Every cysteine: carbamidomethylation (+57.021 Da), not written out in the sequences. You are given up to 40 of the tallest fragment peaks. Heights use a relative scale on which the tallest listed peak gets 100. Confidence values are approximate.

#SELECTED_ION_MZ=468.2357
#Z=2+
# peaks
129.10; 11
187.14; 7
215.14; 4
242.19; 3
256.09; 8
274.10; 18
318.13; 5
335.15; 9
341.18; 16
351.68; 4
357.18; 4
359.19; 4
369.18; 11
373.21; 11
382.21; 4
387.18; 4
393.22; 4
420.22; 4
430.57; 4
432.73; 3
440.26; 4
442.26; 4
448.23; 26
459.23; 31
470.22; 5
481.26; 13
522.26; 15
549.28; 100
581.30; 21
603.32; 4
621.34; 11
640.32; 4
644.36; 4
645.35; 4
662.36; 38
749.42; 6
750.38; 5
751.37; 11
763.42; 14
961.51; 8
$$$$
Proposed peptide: GDTLTLCR (0.99)
Formula: C37H66N12O14S
Error: +2.8 ppm
Intensity explained: 64%
Bond coverage: 5 of 7
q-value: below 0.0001
Marked peaks:
mz,ion
256.09,b3-H2O
274.10,b3
318.13,y2-NH3
335.15,y2
359.19,a4
369.18,b4-H2O
373.21,y6-H2O 2+
382.21,y6 2+
387.18,b4
448.23,y3
459.23,precursor-H2O 2+
470.22,b5-H2O
549.28,y4
644.36,y5-H2O
645.35,y5-NH3
662.36,y5
763.42,y6

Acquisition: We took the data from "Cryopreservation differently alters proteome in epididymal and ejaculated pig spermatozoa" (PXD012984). Species: Sus scrofa domesticus. Sample details: material: spermatozoa. Proteolysis: trypsin. What were the spectra measured on? TripleTOF 5600.